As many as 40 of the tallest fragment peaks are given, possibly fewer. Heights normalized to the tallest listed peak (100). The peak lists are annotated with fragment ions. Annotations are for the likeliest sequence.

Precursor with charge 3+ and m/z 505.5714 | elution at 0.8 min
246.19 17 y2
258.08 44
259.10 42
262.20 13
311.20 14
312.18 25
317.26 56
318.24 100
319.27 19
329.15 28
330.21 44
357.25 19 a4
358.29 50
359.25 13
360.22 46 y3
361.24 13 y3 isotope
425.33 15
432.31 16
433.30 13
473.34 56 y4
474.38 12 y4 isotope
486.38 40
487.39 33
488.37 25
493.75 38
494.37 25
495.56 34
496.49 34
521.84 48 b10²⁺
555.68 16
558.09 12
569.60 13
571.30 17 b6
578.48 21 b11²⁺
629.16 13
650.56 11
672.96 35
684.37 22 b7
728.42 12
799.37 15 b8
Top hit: TPADDALDNELNAR
Estimated probability: 0.90
Next best: none in contention
Modified residues: none
Precursor mass error: -5.6 ppm
Explained intensity: 26%
Residues the ladder does not order: T1-A6, N9-E10, A13-R14

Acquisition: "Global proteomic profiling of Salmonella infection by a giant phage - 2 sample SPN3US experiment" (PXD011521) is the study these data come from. The sample was digested using trypsin. Instrument: LTQ Orbitrap Velos. The fragment scans are low resolution (about ±0.5 m/z).